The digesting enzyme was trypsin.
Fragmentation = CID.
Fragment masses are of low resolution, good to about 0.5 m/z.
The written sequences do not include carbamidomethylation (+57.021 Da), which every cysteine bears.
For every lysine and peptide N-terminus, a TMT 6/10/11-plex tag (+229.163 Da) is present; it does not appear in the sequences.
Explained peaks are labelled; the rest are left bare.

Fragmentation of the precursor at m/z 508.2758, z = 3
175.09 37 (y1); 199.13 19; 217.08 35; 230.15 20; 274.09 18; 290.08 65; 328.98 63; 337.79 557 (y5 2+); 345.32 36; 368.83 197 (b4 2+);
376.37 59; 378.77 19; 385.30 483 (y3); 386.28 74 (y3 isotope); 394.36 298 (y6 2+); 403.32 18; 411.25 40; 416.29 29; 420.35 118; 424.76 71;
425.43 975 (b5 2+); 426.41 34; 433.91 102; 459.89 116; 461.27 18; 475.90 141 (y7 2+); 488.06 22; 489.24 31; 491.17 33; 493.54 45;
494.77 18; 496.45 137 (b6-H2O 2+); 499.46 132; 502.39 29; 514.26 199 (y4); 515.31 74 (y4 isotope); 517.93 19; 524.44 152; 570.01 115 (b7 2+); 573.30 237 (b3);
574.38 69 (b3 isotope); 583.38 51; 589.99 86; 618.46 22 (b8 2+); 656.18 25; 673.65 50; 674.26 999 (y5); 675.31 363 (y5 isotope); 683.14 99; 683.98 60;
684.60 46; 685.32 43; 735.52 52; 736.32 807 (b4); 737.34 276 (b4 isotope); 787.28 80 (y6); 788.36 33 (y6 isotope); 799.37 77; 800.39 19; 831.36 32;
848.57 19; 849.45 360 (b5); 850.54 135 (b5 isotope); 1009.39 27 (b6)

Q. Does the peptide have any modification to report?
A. No.

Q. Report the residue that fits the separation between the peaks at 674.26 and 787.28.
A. A gap of 113.02 fits leucine or isoleucine (L/I), residue mass 113.08.

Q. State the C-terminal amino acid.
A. Arginine [R].

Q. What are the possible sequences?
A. ITEYLCEPLR
Estimated probability: 99%